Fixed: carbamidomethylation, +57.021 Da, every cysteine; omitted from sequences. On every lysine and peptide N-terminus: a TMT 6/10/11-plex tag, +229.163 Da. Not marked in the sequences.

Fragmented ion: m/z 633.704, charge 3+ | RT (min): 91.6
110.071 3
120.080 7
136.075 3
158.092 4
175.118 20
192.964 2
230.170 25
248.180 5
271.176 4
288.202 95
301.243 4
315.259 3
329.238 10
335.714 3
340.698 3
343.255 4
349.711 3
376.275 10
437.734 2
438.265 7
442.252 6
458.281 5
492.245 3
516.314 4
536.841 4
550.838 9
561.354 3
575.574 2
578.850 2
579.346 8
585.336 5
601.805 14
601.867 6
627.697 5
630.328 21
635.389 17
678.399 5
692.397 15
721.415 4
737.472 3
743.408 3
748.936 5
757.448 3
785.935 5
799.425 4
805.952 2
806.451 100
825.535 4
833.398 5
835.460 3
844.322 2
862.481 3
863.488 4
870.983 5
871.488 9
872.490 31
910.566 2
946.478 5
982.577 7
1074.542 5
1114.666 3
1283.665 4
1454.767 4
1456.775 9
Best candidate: VEGDLKGPEIDLR, probability 99%
Formula: C78[13C]8H145N19[15N]2O26
Calculated monoisotopic mass: 1898.0879 Da
Source protein: AHNAK nucleoprotein (AHNAK, A0ABI8ARF9)
Location: 3478-3490
Organism: Felis catus
Precursor neutral mass: 1898.090 Da
Peaks accounted for: y1-NH3 at 158.09, y1 at 175.12, tag ion at 230.17, y2-NH3 at 271.18, y2 at 288.20, a1 at 301.24, b1 at 329.24, b2 at 458.28, y4 at 516.31, b6^2+ at 550.84, y8^2+ at 578.85, b7^2+ at 579.35, precursor-H2O^3+ at 627.70, b4 at 630.33, y9^2+ at 635.39, b9^2+ at 692.40, y11^2+ at 721.42, b5 at 743.41, b10^2+ at 748.94, y12^2+ at 785.94, y7 at 799.43, b11^2+ at 806.45

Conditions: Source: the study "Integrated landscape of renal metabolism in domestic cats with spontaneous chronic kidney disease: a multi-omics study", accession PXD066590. Species sampled: Felis catus. Conditions of this sample: material: kidney cortex. Enzyme: trypsin. Spectra were acquired on Orbitrap Fusion Lumos.